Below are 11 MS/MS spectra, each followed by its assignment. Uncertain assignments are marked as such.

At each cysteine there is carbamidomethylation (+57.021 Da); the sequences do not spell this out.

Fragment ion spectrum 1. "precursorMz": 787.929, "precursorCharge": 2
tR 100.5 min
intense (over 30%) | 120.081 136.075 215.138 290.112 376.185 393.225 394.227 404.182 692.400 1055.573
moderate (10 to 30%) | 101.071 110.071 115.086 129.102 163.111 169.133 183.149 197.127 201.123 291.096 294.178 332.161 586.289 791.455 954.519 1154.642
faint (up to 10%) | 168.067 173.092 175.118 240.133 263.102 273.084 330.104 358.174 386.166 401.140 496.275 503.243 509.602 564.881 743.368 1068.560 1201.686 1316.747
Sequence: [Carbamyl]-YTLVTYVPVTTFK
Estimated probability: 99%
Mods: carbamylation on the N-terminus
Explained peaks:
120.081 → imm(F)
129.102 → y1-18
136.075 → imm(Y)
290.112 → b2-18
294.178 → y2
496.275 → y4
692.400 → y6
791.455 → y7
954.519 → y8
1055.573 → y9
1154.642 → y10

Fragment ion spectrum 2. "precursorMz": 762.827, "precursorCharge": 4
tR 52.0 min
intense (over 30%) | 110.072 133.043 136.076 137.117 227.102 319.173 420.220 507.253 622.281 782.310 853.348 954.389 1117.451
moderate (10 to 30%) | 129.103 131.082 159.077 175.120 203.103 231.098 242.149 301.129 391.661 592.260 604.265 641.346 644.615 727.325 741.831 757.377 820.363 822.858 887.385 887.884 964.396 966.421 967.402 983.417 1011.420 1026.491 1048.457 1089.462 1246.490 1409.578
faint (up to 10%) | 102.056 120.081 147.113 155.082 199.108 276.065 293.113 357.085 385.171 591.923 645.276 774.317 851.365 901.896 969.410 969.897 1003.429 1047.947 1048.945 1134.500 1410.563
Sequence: TGPELHACKESEYHYEYTACDSTGSR
Estimated probability: 99%
Mods: only the fixed ones
Explained peaks:
102.056 → imm(E)
110.072 → imm(H)
131.082 → a2
133.043 → imm(C(cam))
136.076 → imm(Y)
155.082 → int. GP
159.077 → b2
175.120 → y1
199.108 → int. PE-28
227.102 → int. PE
276.065 → int. CD
293.113 → int. EY
301.129 → int. YH
319.173 → y3
385.171 → b4
391.661 → y7^2
420.220 → y4
507.253 → y5
604.265 → y6-18
622.281 → y6
644.615 → b16^3
782.310 → y7
820.363 → b14^2
853.348 → y8
901.896 → b15^2
954.389 → y9
966.421 → b16^2
1047.947 → b17^2
1048.457 → b17^2 iso1
1089.462 → b18-18^2
1117.451 → y10
1246.490 → y11
1409.578 → y12

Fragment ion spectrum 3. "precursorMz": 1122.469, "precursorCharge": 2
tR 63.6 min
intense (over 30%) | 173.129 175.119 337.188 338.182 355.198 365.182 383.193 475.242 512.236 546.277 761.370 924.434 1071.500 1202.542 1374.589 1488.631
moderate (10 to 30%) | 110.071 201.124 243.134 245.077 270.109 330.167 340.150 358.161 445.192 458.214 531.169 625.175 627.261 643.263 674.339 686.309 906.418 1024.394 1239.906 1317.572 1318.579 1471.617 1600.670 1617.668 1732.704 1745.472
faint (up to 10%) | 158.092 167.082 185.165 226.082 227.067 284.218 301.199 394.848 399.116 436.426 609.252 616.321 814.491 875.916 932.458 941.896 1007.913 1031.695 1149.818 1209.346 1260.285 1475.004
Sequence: [Gln->pyro-Glu]-QASLEDENGDMFYSQAHYR
Estimated probability: 99%
Mods: cyclisation to pyroglutamate on the N-terminus
Explained peaks:
110.071 → imm(H)
158.092 → y1-17
173.129 → int. SL-28
175.119 → y1
201.124 → int. SL
227.067 → int. ED-18
243.134 → int. LE
245.077 → int. ED
270.109 → b3
330.167 → int. SLE
338.182 → y2
340.150 → int. LED-18
355.198 → a4
358.161 → int. LED
365.182 → b4-18
383.193 → b4
445.192 → int. SLED
458.214 → y3-17
475.242 → y3
512.236 → b5
546.277 → y4
609.252 → b6-18
627.261 → b6
674.339 → y5
761.370 → y6
906.418 → y7-18
924.434 → y7
1024.394 → b10-18
1071.500 → y8
1202.542 → y9
1317.572 → y10
1318.579 → y10 iso1
1374.589 → y11
1471.617 → y12-17
1488.631 → y12
1617.668 → y13
1732.704 → y14

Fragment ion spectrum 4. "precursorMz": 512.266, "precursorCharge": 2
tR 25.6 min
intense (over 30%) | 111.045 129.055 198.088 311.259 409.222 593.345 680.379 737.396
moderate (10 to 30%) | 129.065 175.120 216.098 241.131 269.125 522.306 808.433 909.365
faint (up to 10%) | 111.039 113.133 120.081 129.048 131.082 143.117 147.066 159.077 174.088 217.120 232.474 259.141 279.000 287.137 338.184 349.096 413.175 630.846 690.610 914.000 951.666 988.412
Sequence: AGSAGSALAYR
Estimated probability: 99%
Mods: none
Explained peaks:
129.065 → b2
131.082 → int. SA-28
159.077 → int. SA
175.120 → y1
198.088 → b3-18
216.098 → b3
259.141 → a4
269.125 → b4-18
287.137 → b4
338.184 → y2
409.222 → y3
413.175 → b6-18
522.306 → y4
593.345 → y5
680.379 → y6
737.396 → y7
808.433 → y8

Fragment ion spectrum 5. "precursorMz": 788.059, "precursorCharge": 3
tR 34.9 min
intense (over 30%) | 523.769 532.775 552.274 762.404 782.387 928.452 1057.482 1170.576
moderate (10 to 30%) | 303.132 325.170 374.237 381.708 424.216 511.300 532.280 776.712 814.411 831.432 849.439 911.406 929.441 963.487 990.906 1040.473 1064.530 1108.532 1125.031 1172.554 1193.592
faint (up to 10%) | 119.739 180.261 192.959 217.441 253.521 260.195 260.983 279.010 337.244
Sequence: PPTQQPISNTQLENN[Deamidated]STHNLK
Estimated probability: 75%
Not ruled out: PPTQQPISNTQLEN[Deamidated]NSTHNLK (20%)
Explained peaks for the leading candidate:
260.195 → y2
374.237 → y3
424.216 → b4
511.300 → y4
552.274 → b5
762.404 → b7
782.387 → precursor-17^3
814.411 → y7
831.432 → b8-18
849.439 → b8
911.406 → y8-17
928.452 → y8
963.487 → b9
1040.473 → y9-17
1057.482 → y9
1064.530 → b10
1108.532 → b20^2
1170.576 → y10

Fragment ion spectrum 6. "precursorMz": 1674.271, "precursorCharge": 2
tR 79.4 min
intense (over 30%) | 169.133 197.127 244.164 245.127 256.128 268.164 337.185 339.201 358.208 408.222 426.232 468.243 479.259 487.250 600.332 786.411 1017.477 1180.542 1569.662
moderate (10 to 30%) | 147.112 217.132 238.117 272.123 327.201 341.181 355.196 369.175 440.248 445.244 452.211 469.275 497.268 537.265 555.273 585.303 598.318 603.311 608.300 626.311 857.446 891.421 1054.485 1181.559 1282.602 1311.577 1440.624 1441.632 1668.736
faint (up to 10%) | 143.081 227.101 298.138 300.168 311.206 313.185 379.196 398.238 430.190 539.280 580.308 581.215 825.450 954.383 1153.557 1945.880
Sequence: SAPVAAEPFLSGTSSNYVEEMYCAWLENPK
Estimated probability: 99%
Mods: only the fixed ones
Explained peaks:
143.081 → int. AA
147.112 → y1
169.133 → int. PV-28
197.127 → int. PV
217.132 → int. PF-28
227.101 → int. EP
238.117 → b3-18
244.164 → y2
245.127 → int. PF
256.128 → b3
268.164 → int. APV
272.123 → int. AAE
298.138 → int. AEP
300.168 → int. WL
327.201 → a4
337.185 → b4-18
339.201 → int. APVA
341.181 → y3-17
355.196 → b4
358.208 → y3
369.175 → int. AAEP
398.238 → a5
408.222 → b5-18
426.232 → b5
445.244 → int. PFLS
468.243 → int. PVAAE
469.275 → a6
479.259 → b6-18
487.250 → y4
497.268 → b6
581.215 → int. YCAW
598.318 → a7
600.332 → y5
603.311 → int. PFLSGT
608.300 → b7-18
626.311 → b7
786.411 → y6
857.446 → y7
1017.477 → y8
1180.542 → y9
1311.577 → y10
1440.624 → y11
1441.632 → y11 iso1
1569.662 → y12
1668.736 → y13

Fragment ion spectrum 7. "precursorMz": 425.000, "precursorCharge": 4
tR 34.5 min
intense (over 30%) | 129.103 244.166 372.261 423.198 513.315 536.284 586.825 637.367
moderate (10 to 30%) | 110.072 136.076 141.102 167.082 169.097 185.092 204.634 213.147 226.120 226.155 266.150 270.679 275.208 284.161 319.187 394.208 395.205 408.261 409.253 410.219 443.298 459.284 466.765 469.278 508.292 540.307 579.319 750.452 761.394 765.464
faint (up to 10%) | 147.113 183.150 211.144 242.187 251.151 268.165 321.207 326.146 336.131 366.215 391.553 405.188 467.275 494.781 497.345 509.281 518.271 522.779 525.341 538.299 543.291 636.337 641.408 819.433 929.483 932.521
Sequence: KLPSVPSTHLPAGPAPK
Estimated probability: 99%
Mods: none
Explained peaks:
110.072 → imm(H)
129.103 → y1-18
147.113 → y1
204.634 → b4-18^2
226.120 → int. PAG
226.155 → y2-18
242.187 → b2
244.166 → y2
266.150 → int. PAP
284.161 → int. PSV
319.187 → y7^2
326.146 → int. STH
391.553 → y12^3
394.208 → int. PAGPA
408.261 → b4-18
423.198 → int. PSTH
469.278 → y5
494.781 → y10^2
497.345 → a5
525.341 → b5
536.284 → int. PSTHL
538.299 → y11^2
586.825 → y12^2
637.367 → y7
750.452 → y8

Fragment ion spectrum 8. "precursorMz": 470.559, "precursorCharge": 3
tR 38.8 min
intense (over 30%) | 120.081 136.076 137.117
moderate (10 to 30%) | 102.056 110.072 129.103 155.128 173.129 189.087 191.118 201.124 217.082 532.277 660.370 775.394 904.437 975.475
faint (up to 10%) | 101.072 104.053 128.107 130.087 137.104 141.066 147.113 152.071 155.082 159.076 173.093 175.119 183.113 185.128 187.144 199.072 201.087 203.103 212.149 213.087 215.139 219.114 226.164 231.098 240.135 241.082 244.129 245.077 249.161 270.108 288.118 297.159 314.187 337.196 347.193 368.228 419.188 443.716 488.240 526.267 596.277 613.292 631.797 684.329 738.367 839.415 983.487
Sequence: FASEAEDKIRED
Estimated probability: 99%
Mods: none
Explained peaks:
102.056 → imm(E)
120.081 → imm(F)
191.118 → a2
219.114 → b2
245.077 → y2-18
270.108 → int. ASE-18
288.118 → int. ASE
419.188 → y3
443.716 → y7-18^2
488.240 → y8^2
532.277 → y4
596.277 → y10^2
631.797 → y11^2
660.370 → y5
775.394 → y6
904.437 → y7
975.475 → y8

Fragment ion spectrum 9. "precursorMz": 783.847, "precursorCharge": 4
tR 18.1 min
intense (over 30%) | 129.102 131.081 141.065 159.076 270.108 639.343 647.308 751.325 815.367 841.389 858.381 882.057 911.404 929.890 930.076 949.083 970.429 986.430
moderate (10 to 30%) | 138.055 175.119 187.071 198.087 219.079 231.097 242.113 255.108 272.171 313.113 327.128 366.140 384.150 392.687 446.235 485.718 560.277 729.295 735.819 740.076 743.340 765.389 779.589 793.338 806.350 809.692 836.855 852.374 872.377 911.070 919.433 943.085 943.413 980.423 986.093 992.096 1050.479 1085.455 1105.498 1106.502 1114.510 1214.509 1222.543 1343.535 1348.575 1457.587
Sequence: GTEGGSAESEGAKIDASKNEEDEGHSNSSPR
Estimated probability: 99%
Mods: none
Explained peaks:
131.081 → a2
141.065 → b2-18
159.076 → b2
175.119 → y1
187.071 → int. EG
231.097 → int. TE
270.108 → b3-18
272.171 → y2
327.128 → b4-18
384.150 → b5-18
392.687 → y7^2
446.235 → y4
485.718 → y9^2
560.277 → y5
647.308 → y6
729.295 → y13^2
743.340 → y21^3
779.589 → precursor-17^4
793.338 → y14^2
815.367 → y23^3
836.855 → y15^2
841.389 → y8
872.377 → y16^2
882.057 → y25^3
911.070 → y26^3
911.404 → y26^3 iso1
929.890 → y17^2
930.076 → y27^3
949.083 → y28^3
970.429 → y9
986.430 → y18^2
992.096 → y29^3
1050.479 → y19^2
1085.455 → y10
1105.498 → y21-18^2
1114.510 → y21^2
1214.509 → y11
1222.543 → y23^2
1343.535 → y12
1457.587 → y13

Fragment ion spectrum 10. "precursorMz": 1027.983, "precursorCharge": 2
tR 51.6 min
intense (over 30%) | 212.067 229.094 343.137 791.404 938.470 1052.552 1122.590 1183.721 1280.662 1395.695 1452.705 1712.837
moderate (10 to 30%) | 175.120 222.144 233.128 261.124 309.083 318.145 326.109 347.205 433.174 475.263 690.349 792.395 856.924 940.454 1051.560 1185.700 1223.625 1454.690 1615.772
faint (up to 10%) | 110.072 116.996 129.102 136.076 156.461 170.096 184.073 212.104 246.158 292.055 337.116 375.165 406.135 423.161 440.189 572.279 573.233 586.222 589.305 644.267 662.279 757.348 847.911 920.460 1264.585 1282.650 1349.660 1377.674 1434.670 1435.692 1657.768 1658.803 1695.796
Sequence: NNNPYGN[Deamidated]GTAIFTTNGATAR
Estimated probability: 99%
Mods: deamidation on N7
Explained peaks:
136.076 → imm(Y)
175.120 → y1
212.067 → b2-17
212.104 → int. NP
229.094 → b2
233.128 → int. PY-28
246.158 → y2
261.124 → int. PY
318.145 → int. PYG
326.109 → b3-17
343.137 → b3
347.205 → y3
375.165 → int. NPY
423.161 → b4-17
433.174 → int. PYGN[Deamidated]
440.189 → b4
475.263 → y5
572.279 → y6-17
586.222 → b5-17
589.305 → y6
690.349 → y7
791.404 → y8
847.911 → y17-18^2
856.924 → y17^2
920.460 → y9-18
938.470 → y9
1051.560 → y10
1122.590 → y11
1223.625 → y12
1280.662 → y13
1377.674 → y14-18
1395.695 → y14
1435.692 → y15-17
1452.705 → y15
1615.772 → y16
1695.796 → y17-17
1712.837 → y17

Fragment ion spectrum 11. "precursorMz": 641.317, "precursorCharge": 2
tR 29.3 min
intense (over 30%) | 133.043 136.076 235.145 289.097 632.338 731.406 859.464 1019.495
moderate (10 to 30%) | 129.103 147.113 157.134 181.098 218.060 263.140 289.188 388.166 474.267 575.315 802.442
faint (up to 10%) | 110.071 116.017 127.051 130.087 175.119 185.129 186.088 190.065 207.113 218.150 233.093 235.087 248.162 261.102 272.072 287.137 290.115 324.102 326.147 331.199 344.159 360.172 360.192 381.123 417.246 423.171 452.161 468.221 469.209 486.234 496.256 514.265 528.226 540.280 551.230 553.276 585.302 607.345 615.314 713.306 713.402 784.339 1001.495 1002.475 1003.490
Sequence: VYCGAVGTGQAAK
Estimated probability: 99%
Mods: only the fixed ones
Explained peaks:
129.103 → y1-18
130.087 → y1-17
133.043 → imm(C(cam))
136.076 → imm(Y)
147.113 → y1
186.088 → int. GQ
190.065 → int. CG-28
218.060 → int. CG
218.150 → y2
235.145 → a2
263.140 → b2
287.137 → int. TGQ
289.097 → int. CGA
289.188 → y3
324.102 → int. YC
344.159 → int. GTGQ
381.123 → int. YCG
388.166 → int. CGAV
417.246 → y4
423.171 → b3
452.161 → int. YCGA
474.267 → y5
551.230 → b5
575.315 → y6
615.314 → y7-17
632.338 → y7
713.402 → y8-18
731.406 → y8
802.442 → y9
859.464 → y10
1002.475 → y11-17
1019.495 → y11

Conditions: The sample material stems from Homo sapiens. Tandem mass spectra were obtained by HCD.